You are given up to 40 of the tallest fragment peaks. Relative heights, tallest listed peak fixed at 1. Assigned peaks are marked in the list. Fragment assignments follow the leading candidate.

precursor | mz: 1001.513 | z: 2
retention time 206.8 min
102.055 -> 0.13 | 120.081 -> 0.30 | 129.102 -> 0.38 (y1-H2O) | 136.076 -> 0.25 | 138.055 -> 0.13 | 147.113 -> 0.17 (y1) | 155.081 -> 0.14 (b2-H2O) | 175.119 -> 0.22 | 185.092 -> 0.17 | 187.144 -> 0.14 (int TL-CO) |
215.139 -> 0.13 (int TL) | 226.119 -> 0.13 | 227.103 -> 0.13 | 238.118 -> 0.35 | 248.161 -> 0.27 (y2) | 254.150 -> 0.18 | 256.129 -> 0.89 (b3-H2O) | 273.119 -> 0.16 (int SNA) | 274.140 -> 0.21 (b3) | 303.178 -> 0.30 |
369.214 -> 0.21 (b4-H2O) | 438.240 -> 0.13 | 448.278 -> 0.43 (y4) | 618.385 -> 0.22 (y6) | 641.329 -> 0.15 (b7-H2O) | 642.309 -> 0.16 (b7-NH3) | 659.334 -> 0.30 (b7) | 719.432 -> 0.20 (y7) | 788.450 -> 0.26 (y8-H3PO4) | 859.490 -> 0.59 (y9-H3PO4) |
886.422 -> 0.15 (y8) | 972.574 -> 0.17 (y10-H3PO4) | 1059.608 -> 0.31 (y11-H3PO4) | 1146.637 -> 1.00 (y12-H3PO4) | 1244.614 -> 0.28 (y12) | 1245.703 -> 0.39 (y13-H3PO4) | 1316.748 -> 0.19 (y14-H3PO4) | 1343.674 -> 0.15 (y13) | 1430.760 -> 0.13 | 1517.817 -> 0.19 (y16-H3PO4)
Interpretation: ATTLSNAVSSLAS(ph)TGLSLTK (prob. 75%); alternatively ATTLSNAVSSLAST(ph)GLSLTK (prob. 25%)
Protein match: Phosphatidylinositol-binding clathrin assembly protein (PICALM, Q13492); Organism: Homo sapiens; Precursor neutral mass: 2001.011 Da

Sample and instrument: The sample was obtained from Homo sapiens. Experimental condition: health: multiple myeloma; strain: MM.1S; extract: phosphopeptide enrichment (Fe3+-IMAC). Proteins were digested with trypsin. Instrument and fragmentation method: Q Exactive Plus, HCD.